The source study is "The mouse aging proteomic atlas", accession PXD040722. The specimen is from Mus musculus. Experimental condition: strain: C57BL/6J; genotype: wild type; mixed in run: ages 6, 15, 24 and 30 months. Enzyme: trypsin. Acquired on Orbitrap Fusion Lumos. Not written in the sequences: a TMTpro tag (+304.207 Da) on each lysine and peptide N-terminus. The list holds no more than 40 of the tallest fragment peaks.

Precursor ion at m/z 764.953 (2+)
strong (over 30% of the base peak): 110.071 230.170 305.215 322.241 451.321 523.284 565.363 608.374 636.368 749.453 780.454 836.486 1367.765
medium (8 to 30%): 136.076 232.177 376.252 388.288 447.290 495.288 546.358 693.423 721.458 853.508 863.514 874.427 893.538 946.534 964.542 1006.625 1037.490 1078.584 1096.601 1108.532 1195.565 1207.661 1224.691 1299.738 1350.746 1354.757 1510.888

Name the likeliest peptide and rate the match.
W(diox)LISQNK (prob. 90%)

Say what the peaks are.
305.215 cleaved tag | 451.321 y1 | 495.288 a1 | 523.284 b1 | 565.363 y2 | 608.374 a2 | 636.368 b2 | 693.423 y3 | 721.458 a3 | 749.453 b3 | 780.454 y4 | 836.486 b4 | 893.538 y5 | 946.534 b5-H2O | 964.542 b5 | 1006.625 y6 | 1078.584 b6